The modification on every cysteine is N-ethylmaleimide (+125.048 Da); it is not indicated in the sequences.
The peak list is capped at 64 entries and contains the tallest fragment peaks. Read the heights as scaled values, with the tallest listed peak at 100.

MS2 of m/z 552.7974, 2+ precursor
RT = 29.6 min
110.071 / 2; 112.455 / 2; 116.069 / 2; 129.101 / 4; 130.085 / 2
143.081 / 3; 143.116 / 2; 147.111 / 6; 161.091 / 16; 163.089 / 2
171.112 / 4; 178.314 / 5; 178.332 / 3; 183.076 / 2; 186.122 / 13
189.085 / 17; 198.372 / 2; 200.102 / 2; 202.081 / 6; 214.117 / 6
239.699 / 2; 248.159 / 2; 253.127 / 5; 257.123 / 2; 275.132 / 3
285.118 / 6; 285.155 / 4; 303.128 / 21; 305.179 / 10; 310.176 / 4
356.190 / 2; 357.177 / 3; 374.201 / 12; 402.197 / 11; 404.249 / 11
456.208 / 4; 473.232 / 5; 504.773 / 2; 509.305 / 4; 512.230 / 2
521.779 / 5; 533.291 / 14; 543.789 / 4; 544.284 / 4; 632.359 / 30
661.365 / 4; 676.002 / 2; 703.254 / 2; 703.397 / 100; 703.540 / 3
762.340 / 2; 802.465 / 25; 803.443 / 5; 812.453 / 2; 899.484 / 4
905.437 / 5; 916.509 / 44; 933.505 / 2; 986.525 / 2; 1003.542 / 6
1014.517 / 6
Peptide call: TSNVAVEVGTK, probability 0.99
Precursor mass error: -1.8 ppm
Share of listed intensity explained: 82%
Cleavages seen: 10 of 10
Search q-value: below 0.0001
Residues whose order the peaks leave open: none
Assigned peaks: y7 703.397, y9 916.509, y6 632.359, y8 802.465, b3 303.128, b2 189.085, a2 161.091, y5 533.291, int(NV-CO) 186.122, a4 374.201, y4 404.249, b4 402.197, y3 305.179, y10 1003.542, int(SN) 202.081, y1 147.111, b3-H2O 285.118, int(NV) 214.117, b5 473.232, b5-NH3 456.208, y1-H2O 129.101, int(NVA) 285.155, y9-NH3 899.484, parent-H2O^2 543.789, int(VA) 171.112, parent-NH3^2 544.284, a3 275.132, y10-NH3 986.525, int(VA-CO) 143.116, y2 248.159, y1-NH3 130.085

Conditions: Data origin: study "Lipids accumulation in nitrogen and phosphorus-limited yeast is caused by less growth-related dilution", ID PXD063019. Species listed for the study: Yarrowia lipolytica and Rhodotorula toruloides. Sample conditions: strain: IFO0880; material: cells; method: label-free data-dependent acquisition, Orbitrap Fusion Lumos. Proteins were proteolysed with trypsin. Method used for fragmentation: HCD.